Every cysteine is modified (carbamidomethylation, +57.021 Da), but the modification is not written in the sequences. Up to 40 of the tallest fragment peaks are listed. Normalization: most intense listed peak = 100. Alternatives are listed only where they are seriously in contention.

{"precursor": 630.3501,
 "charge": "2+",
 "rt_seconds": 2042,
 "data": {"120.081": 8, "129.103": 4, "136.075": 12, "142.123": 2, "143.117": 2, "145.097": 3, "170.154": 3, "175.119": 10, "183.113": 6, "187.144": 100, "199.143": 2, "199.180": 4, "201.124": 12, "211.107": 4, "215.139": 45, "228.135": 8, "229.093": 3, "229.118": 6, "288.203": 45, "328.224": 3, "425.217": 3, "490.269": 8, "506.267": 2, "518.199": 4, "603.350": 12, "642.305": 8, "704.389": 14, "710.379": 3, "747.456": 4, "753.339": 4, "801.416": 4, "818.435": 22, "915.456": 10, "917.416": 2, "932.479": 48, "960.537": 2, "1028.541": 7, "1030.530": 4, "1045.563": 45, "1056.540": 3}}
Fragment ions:
ion	m/z
y1 +R	175.119
y2 +I	288.203
y4 +SD	490.269
y5 +L	603.350
y6 +T	704.389
y7 +N	818.435
y8 +N	932.479
y9 +I	1045.563
b2 +TI	215.139
b3 +I	328.224
y7-NH3	801.416
y8-NH3	915.456
y9-NH3	1028.541
a2	187.144
internal LS-H2O	183.113
internal LS	201.124
internal IN	228.135
internal NN	229.093
internal DI	229.118
Match: TIINNTLSDIR, near certain
Monoisotopic mass: 1258.6881 Da
Explained intensity: 83%
Cleavages seen: 8 of 10
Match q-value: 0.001
Protein match: Dihydrolipoyllysine-residue acetyltransferase component of pyruvate dehydrogenase complex (aceF, P06959)
Termini: one end was not made by the enzyme
Residues the ladder does not order: T1-I2, S8-D9

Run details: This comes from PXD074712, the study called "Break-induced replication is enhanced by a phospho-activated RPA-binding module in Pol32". The study's record names Escherichia coli and Saccharomyces cerevisiae. Recorded for this sample: material: recombinant Trx-Pol32 RBM (aa 248-264) fusion protein expressed in E. coli; treatment: in vitro kinase reaction with TAP-tagged Cdc5. The protease here was trypsin. The spectra come from Orbitrap Exploris 480, and fragmentation was by HCD.